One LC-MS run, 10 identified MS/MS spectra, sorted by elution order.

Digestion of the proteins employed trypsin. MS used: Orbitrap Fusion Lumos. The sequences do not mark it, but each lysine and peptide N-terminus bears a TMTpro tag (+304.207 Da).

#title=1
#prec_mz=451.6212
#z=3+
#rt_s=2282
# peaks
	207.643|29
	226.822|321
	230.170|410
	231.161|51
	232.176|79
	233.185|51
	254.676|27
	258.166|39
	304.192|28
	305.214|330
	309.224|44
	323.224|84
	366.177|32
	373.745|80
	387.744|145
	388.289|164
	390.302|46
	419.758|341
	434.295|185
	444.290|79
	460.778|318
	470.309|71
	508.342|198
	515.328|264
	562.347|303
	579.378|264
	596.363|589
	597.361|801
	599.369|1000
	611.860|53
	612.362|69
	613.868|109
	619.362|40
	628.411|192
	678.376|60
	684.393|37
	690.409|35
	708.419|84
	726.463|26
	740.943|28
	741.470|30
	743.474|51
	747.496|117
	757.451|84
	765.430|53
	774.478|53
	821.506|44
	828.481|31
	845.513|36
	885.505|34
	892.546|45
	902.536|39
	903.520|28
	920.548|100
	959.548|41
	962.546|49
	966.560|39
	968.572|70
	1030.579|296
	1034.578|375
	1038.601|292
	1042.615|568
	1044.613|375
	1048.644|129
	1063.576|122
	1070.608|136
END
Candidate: RALEAGK
ID confidence: very high, 99%
Peak assignments: b1++ at 231.161 | y2++ at 254.676 | b2-NH3++ at 258.166 | whole tag at 305.214 | b3++ at 323.224 | b4++ at 387.744 | y1-NH3 at 434.295 | y2 at 508.342 | b2-NH3 at 515.328 | y3-NH3 at 562.347 | y3 at 579.378 | b3-NH3 at 628.411 | y4-H2O at 690.409 | y4 at 708.419 | b4-NH3 at 757.451 | b4 at 774.478 | y5 at 821.506 | b5-NH3 at 828.481 | b5 at 845.513 | b6-NH3 at 885.505 | y6 at 892.546 | b6 at 902.536

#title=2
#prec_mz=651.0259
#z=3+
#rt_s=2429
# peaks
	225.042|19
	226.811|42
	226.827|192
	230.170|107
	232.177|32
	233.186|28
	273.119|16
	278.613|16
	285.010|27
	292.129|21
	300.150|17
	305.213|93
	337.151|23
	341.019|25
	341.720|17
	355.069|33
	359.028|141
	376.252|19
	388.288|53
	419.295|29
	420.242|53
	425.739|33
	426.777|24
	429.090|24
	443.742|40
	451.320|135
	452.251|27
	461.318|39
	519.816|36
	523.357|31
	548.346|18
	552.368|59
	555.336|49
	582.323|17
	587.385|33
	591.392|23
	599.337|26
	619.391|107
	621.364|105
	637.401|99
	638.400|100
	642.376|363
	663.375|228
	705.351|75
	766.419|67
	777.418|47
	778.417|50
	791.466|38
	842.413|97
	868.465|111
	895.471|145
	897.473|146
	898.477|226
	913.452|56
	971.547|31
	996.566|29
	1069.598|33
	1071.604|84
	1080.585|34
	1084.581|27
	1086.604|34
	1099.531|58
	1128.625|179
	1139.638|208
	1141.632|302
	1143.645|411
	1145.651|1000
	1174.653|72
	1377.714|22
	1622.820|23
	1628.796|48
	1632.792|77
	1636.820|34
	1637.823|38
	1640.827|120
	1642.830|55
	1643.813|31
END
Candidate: DKWAHTSVQDR
ID confidence: high, 90%
Peak assignments: y2-NH3 at 273.119 | whole tag at 305.213 | b1 at 420.242 | b2++ at 426.777 | b3++ at 519.816 | b4++ at 555.336 | y6 at 705.351 | y10++ at 766.419 | y7 at 842.413 | y8 at 913.452 | y9 at 1099.531

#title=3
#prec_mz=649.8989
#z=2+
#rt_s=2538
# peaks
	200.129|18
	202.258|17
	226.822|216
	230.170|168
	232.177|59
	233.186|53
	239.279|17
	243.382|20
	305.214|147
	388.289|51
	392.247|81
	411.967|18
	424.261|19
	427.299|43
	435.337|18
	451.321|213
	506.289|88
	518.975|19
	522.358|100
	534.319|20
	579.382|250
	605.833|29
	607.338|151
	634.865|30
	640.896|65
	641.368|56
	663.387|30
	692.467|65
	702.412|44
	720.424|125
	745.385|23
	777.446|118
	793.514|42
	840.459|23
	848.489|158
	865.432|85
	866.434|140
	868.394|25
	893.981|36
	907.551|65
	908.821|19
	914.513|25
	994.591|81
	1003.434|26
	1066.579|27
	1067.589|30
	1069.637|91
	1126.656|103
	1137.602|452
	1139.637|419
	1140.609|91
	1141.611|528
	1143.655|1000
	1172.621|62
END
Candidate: SNTLGAK
ID confidence: very high, 99%
Peak assignments: whole tag at 305.214 | b1 at 392.247 | y1 at 451.321 | b2 at 506.289 | y2 at 522.358 | y3 at 579.382 | b3 at 607.338 | parent-H2O++ at 640.896 | y4 at 692.467 | b4-H2O at 702.412 | b4 at 720.424 | b5 at 777.446 | y5 at 793.514 | b6 at 848.489 | y6 at 907.551

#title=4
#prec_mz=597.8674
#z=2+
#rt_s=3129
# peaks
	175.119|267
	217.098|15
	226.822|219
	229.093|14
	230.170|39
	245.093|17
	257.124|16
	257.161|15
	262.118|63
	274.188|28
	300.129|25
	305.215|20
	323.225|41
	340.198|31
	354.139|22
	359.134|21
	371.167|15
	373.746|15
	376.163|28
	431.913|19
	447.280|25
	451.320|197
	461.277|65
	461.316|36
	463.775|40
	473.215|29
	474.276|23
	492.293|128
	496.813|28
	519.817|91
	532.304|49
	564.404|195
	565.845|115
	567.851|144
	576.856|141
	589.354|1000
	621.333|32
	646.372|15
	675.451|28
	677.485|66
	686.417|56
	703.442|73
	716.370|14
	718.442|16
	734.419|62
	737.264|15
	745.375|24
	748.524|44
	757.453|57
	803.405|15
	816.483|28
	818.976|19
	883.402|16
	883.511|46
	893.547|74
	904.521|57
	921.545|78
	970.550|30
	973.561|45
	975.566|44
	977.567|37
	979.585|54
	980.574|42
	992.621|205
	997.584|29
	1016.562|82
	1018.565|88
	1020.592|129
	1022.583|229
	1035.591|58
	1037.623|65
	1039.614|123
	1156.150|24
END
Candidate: RLEAFVR
ID confidence: high, 95%
Peak assignments: y1 at 175.119 | y2-NH3 at 257.161 | y2 at 274.188 | whole tag at 305.215 | b5++ at 461.277 | b1 at 461.316 | y4 at 492.293 | parent-NH3++ at 589.354 | y5 at 621.333 | a3 at 675.451 | b3-NH3 at 686.417 | b3 at 703.442 | y6 at 734.419 | b4-NH3 at 757.453 | a5 at 893.547 | b5-NH3 at 904.521 | b5 at 921.545

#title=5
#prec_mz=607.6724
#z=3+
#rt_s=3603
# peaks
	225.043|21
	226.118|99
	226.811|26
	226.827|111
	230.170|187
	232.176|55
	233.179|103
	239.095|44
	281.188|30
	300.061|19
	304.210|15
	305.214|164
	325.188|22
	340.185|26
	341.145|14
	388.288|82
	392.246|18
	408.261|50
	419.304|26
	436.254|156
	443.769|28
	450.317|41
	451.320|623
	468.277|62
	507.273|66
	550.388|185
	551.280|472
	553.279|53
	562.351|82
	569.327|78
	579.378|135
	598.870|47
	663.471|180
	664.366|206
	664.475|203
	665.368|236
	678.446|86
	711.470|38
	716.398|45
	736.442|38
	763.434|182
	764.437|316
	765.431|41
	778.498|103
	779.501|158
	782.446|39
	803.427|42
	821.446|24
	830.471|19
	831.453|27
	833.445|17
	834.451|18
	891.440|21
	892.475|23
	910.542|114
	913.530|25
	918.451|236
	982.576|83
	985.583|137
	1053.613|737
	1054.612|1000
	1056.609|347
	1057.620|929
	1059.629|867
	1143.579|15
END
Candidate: YTFSDPQVQK
ID confidence: high, 90%
Peak assignments: whole tag at 305.214 | y5-NH3++ at 443.769 | y1 at 451.320 | b1 at 468.277 | y2-NH3 at 562.351 | b2 at 569.327 | y2 at 579.378 | y3 at 678.446 | b3 at 716.398 | b4 at 803.427 | b5 at 918.451

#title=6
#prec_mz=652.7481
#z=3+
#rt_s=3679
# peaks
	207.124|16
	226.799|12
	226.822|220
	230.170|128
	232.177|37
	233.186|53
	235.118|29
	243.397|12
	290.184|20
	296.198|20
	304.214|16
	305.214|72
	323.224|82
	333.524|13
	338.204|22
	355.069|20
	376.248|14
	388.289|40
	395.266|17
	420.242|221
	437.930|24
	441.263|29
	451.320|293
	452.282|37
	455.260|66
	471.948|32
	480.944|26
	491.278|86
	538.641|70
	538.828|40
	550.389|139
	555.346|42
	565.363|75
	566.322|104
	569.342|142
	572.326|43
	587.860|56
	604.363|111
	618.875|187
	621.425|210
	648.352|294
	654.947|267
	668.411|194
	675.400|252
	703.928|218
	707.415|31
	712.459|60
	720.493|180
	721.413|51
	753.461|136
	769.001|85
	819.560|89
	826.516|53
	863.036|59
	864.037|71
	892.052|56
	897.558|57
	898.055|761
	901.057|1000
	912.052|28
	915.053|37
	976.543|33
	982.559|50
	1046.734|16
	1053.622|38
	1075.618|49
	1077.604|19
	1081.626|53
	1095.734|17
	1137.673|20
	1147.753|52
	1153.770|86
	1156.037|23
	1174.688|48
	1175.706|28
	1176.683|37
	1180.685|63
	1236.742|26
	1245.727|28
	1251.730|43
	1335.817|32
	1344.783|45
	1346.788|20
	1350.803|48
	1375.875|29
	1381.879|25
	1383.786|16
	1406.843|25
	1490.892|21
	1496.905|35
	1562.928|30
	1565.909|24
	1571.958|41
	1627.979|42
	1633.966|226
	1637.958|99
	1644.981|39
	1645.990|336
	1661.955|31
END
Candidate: DLDGKVVAVK
ID confidence: very high, 99%
Peak assignments: whole tag at 305.214 | b1 at 420.242 | y1 at 451.320 | y2 at 550.389 | b5++ at 569.342 | b6++ at 618.875 | y3 at 621.425 | b3 at 648.352 | y7++ at 654.947 | b7++ at 668.411 | b8++ at 703.928 | y8++ at 712.459 | y4 at 720.493 | b9++ at 753.461 | y9++ at 769.001 | y5 at 819.560 | b5 at 1137.673 | b6 at 1236.742 | b7 at 1335.817 | b8 at 1406.843

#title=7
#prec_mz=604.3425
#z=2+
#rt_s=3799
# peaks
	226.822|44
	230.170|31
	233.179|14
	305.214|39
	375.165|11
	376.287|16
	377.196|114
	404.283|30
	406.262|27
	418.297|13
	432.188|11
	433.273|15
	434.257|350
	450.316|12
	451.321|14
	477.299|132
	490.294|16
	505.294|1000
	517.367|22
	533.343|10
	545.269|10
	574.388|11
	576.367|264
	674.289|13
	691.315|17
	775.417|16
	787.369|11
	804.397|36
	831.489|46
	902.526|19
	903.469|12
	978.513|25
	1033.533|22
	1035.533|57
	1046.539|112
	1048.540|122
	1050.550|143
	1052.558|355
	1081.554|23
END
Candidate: QGLLDAMR
ID confidence: high, 90%
Peak assignments: whole tag at 305.214 | y3 at 377.196 | b1 at 433.273 | b2 at 490.294 | y7 at 775.417 | b5 at 831.489 | b6 at 902.526

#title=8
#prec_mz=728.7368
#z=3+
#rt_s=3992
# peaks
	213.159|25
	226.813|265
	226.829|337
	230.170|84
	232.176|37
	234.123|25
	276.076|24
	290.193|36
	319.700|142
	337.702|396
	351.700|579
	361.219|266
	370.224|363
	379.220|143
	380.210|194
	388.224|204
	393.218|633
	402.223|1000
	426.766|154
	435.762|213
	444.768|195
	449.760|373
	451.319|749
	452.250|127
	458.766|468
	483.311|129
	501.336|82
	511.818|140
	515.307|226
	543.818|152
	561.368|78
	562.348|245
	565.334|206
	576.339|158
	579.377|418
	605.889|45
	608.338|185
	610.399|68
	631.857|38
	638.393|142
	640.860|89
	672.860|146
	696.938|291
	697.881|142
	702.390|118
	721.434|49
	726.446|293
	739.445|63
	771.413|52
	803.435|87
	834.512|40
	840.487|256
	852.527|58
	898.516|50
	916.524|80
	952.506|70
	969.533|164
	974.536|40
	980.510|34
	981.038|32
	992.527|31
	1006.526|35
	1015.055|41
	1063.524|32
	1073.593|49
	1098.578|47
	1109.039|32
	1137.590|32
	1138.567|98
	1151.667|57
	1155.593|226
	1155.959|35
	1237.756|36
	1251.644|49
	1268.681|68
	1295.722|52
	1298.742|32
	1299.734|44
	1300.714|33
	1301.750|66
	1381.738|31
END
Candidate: M[+15.9949]IHTLLGEENFQK
ID confidence: very high, 99%
Peak assignments: y2++ at 290.193 | b3++ at 351.700 | b4-H2O++ at 393.218 | b4++ at 402.223 | b5-H2O++ at 449.760 | y1 at 451.319 | b1 at 452.250 | b5++ at 458.766 | b2-CH4SO at 501.336 | b6++ at 515.307 | b7++ at 543.818 | y2-H2O at 561.368 | y2-NH3 at 562.348 | b2 at 565.334 | y2 at 579.377 | b8++ at 608.338 | b3-CH4SO at 638.393 | b9++ at 672.860 | b3 at 702.390 | y3 at 726.446 | b4-CH4SO at 739.445 | b4 at 803.435 | y4 at 840.487 | b5-CH4SO at 852.527 | b5-H2O at 898.516 | b5 at 916.524 | y5-NH3 at 952.506 | y5 at 969.533 | y6 at 1098.578 | y7-H2O at 1137.590 | y7-NH3 at 1138.567 | b8-CH4SO at 1151.667 | y7 at 1155.593 | y8-NH3 at 1251.644 | y8 at 1268.681

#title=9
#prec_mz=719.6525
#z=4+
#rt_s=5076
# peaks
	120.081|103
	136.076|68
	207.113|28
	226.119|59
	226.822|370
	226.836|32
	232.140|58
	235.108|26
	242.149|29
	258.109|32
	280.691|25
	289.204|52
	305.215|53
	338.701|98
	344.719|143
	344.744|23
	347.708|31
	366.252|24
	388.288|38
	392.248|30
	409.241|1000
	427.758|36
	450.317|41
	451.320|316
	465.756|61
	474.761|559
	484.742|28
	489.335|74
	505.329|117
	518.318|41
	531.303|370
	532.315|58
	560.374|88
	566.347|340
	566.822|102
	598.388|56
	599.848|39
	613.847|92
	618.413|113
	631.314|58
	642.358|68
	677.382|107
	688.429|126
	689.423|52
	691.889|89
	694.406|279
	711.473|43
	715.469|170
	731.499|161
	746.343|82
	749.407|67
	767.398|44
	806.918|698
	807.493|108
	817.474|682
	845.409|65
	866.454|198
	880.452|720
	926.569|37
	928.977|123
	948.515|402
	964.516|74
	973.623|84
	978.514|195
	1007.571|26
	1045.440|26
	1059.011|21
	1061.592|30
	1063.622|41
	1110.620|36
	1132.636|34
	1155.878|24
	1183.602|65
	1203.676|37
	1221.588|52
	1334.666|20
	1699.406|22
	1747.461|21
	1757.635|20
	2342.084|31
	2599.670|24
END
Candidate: SLPIPNHYGVDDFPVIIQDK
ID confidence: very high, 99%
Peak assignments: F immonium at 120.081 | Y immonium at 136.076 | whole tag at 305.215 | y3-H2O++ at 338.701 | y3++ at 347.708 | b1 at 392.248 | y1 at 451.320 | b2 at 505.329 | b7++ at 532.315 | y2 at 566.347 | b8++ at 613.847 | b9++ at 642.358 | y3-NH3 at 677.382 | b10++ at 691.889 | y3 at 694.406 | b4 at 715.469 | b11++ at 749.407 | b12++ at 806.918 | y4 at 807.493 | b13++ at 880.452 | b6 at 926.569 | b14++ at 928.977 | b15++ at 978.514 | b7 at 1063.622

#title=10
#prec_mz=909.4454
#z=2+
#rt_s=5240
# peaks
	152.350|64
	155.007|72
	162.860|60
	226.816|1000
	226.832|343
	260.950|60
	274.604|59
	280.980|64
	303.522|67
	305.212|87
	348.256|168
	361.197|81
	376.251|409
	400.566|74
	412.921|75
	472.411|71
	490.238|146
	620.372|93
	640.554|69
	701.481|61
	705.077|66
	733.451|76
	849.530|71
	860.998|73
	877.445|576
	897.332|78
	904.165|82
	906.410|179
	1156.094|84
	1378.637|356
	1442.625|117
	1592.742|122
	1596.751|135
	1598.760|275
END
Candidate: APFLDM[+15.9949]AFDEWR
ID confidence: high, 90%
Peak assignments: whole tag at 305.212 | a1 at 348.256 | y2 at 361.197 | b1 at 376.251 | y3 at 490.238 | b3 at 620.372 | b4 at 733.451 | parent-CH4SO++ at 877.445 | y7-CH4SO at 906.410 | y11-CH4SO at 1378.637 | y11 at 1442.625